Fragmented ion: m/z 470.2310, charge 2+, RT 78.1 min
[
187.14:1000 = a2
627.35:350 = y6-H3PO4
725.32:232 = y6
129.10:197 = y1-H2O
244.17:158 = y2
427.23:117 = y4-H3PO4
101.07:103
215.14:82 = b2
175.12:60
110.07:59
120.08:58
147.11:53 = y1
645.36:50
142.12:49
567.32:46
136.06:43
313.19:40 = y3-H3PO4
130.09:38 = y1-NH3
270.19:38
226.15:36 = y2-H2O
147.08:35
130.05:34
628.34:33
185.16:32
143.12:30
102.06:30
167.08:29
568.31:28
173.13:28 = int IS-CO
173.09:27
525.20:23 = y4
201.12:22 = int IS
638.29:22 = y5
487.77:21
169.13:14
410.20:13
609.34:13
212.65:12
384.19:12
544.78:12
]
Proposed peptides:
1. TISINS(ph)PK [confident]
Calculated monoisotopic mass: 938.4474 Da | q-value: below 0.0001 | From protein: PHD and RING finger domain-containing protein 1 (PHRF1, Q9P1Y6) | Protein's organism: Homo sapiens | Neutral mass: 938.447 Da | Order taken from the database: T1-I2, N5-S6

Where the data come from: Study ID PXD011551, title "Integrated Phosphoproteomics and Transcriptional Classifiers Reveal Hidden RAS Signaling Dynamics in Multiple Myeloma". Organism of origin: Homo sapiens. Experimental condition: health: multiple myeloma; strain: AMO-1; extract: phosphopeptide enrichment (Fe3+-IMAC). Proteins were proteolysed with trypsin. Peptides were fragmented with HCD and the spectra were recorded on Q Exactive Plus.